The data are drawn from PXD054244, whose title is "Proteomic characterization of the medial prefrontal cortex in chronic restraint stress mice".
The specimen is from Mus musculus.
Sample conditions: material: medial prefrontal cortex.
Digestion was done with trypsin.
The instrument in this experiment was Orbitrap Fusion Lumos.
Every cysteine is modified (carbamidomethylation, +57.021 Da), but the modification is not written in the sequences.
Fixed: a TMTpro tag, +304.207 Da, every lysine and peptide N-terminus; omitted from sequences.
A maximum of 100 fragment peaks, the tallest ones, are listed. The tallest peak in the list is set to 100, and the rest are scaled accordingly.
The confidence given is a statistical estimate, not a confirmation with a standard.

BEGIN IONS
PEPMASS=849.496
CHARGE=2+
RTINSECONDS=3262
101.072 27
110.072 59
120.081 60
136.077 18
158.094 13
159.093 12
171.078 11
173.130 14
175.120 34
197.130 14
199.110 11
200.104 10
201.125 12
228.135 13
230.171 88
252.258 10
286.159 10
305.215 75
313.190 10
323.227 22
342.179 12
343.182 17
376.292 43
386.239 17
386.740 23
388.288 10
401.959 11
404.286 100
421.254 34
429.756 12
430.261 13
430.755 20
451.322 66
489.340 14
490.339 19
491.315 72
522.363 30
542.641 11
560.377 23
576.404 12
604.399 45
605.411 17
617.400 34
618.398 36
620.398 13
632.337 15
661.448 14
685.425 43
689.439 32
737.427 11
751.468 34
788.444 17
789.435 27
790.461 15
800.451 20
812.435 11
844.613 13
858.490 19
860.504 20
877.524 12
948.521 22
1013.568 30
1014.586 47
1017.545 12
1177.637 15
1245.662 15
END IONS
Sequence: VSIFFDYAK
Probability: 99%
Formula: C70[13C]14H126N12[15N]4O20; Intensity explained: 39%; Bond coverage: 8 of 8; Protein: V-type proton ATPase subunit H (Atp6v1h, Q8BVE3); Location: 108-116; Species: Mus musculus; Neutral mass: 1696.977 Da
Labelled peaks: imm F 120.081, imm Y 136.077, intact tag 305.215, a1 376.292, b1 404.286, y1 451.322, b2 491.315, y2 522.363, a3 576.404, b3 604.399, y3 685.425, b4 751.468, y4 800.451, b6 1013.568